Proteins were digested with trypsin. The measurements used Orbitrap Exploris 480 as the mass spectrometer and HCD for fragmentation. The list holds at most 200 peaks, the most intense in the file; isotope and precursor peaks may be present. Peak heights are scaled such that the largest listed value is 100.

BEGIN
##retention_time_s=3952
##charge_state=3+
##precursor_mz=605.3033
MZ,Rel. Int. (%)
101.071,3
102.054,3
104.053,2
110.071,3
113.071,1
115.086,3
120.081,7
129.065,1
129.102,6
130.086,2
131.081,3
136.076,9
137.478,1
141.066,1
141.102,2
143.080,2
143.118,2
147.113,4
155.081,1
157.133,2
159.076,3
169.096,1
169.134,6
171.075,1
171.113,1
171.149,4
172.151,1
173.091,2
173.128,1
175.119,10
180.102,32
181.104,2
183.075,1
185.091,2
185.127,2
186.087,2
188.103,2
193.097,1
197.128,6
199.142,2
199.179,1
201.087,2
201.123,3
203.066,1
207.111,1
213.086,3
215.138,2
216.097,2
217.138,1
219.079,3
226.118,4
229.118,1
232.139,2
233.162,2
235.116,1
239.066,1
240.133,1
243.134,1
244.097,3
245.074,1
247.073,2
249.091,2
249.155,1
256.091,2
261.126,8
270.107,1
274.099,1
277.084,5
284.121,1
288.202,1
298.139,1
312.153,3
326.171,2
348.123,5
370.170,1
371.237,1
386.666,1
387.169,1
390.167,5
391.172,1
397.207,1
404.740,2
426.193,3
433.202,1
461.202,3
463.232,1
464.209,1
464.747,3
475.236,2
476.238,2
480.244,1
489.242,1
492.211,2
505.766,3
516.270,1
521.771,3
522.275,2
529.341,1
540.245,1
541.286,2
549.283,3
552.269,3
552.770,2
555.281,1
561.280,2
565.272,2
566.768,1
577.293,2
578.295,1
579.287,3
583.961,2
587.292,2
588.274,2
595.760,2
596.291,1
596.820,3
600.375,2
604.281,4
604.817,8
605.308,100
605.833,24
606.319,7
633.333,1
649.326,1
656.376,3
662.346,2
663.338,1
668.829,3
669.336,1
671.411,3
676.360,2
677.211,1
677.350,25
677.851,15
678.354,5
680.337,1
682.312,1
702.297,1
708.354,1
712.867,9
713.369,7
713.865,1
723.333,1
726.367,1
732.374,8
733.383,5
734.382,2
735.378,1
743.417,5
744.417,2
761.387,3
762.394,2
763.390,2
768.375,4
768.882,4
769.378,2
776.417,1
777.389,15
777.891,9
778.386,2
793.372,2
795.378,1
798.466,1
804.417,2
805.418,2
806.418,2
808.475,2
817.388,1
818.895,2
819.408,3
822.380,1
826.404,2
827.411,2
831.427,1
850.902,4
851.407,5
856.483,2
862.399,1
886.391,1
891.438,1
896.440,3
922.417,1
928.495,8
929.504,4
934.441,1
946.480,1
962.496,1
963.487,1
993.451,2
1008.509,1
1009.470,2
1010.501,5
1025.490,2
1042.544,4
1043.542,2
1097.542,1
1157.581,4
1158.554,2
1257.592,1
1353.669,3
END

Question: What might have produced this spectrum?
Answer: IM(ox)EAPVDNPVKENWR 0.99

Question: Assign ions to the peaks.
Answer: 677.350 -> y11(2+); 777.389 -> y13(2+); 677.851 -> y11(2+) M+1; 175.119 -> y1; 712.867 -> y12(2+); 777.891 -> y13(2+) M+1; 928.495 -> y7; 732.374 -> y5; 261.126 -> b2; 713.369 -> y12(2+) M+1; 197.128 -> b2-CH4SO; 678.354 -> y11(2+) M+2; 390.167 -> b3; 348.123 -> internal M(ox)EA; 851.407 -> y14(2+) M+1; 1042.544 -> y8; 929.504 -> y7 M+1; 768.882 -> y13-NH3(2+); 850.902 -> y14(2+); 1157.581 -> y9; 768.375 -> y13-H2O(2+); 312.153 -> internal PVD; 521.771 -> y8(2+); 461.202 -> b4; 579.287 -> y9(2+); 464.747 -> y7(2+); 426.193 -> internal PVDN; 668.829 -> y11-NH3(2+); 1353.669 -> y11; 102.054 -> Imm-E; 475.236 -> y3; 104.053 -> Imm-M; 522.275 -> y8(2+) M+1; 1025.490 -> y8-NH3; 769.378 -> y13-NH3(2+) M+1; 778.386 -> y13(2+) M+2; 1043.542 -> y8 M+1; 326.171 -> b3-CH4SO; 831.427 -> y6; 397.207 -> b4-CH4SO; 713.865 -> y12(2+) M+2; 391.172 -> b3 M+1; 708.354 -> b7-CH4SO; 886.391 -> b8; 540.245 -> b5-H2O; 669.336 -> y11-NH3(2+) M+1; 298.139 -> internal EAP
Looks chimeric with: VVGM(ox)AGVLDSSR [z=2] - 199.142 -> b2; 464.209 -> y4; 577.293 -> y5; 676.360 -> y6; 733.383 -> y7; 804.417 -> y8